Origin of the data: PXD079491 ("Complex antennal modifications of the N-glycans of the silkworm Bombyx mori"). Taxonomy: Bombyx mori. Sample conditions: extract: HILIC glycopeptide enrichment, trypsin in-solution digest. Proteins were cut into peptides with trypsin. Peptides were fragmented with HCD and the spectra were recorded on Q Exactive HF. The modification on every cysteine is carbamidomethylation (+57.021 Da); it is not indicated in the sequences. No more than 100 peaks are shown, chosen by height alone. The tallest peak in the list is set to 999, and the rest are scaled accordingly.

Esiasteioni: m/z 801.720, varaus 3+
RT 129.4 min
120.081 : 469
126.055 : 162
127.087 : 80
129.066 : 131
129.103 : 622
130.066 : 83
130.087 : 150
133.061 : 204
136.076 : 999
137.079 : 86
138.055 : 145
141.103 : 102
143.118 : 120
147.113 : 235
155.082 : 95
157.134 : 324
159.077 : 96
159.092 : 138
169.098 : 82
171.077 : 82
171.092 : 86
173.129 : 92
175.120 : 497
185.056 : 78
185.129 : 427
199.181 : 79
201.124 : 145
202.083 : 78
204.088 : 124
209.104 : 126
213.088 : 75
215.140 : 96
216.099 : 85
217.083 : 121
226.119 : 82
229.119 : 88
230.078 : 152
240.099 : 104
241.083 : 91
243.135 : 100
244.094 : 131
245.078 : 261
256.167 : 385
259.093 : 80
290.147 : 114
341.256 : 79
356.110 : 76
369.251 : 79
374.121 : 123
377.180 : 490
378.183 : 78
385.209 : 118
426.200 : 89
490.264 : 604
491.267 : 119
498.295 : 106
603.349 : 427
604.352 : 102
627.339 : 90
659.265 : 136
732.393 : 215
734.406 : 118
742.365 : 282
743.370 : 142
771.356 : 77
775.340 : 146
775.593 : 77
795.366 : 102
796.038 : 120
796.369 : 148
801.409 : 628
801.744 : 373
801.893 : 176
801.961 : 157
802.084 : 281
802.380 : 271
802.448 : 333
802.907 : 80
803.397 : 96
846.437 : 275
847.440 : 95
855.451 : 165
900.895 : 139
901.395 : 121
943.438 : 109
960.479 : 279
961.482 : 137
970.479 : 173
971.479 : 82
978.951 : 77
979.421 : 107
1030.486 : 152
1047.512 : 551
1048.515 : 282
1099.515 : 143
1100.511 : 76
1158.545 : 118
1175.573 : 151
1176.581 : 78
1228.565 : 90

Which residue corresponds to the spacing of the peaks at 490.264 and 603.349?
A difference of 113.085 is observed; it matches leucine or isoleucine (L/I), residue mass 113.084.

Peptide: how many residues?
The peptide has 21 residues.

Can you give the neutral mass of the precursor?
2402.138 Da, i.e. (m/z − 1.00728) × 3.

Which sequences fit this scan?
IAALEEDIDEEQSNNEILSDR, 0.99

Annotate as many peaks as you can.
- y1, 175.12
- y2, 290.15
- y3, 377.18
- y4, 490.26
- y5, 603.35
- y6, 732.39
- y7, 846.44
- y8, 960.48
- y9, 1047.51
- y10, 1175.57
- b2, 185.13
- b3, 256.17
- b4, 369.25
- b5, 498.30
- b6, 627.34
- b7, 742.37
- b8, 855.45
- b9, 970.48
- b10, 1099.52
- b11, 1228.57
- y9-NH3, 1030.49
- y10-NH3, 1158.55
- a2, 157.13
- a4, 341.26
- precursor-NH3^3, 796.04
- int LS-CO, 173.13
- int LS, 201.12
- int SN, 202.08
- int LE-CO, 215.14
- int QS, 216.10
- int ED-CO, 217.08
- int DI, 229.12
- int EE-H2O, 241.08
- int LE, 243.14
- int NE, 244.09
- int ED, 245.08
- int EE, 259.09
- int EED-H2O, 356.11
- int EED, 374.12
- int AALE, 385.21
- y3 M+1, 378.18
- y4 M+1, 491.27
- y5 M+1, 604.35
- b7 M+1, 743.37
- precursor-NH3^3 M+1, 796.37
- y7 M+1, 847.44
- y8 M+1, 961.48
- b9 M+1, 971.48
- y9 M+1, 1048.52
- b10 M+1, 1100.51
- y10 M+1, 1176.58

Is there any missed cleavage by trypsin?
None present.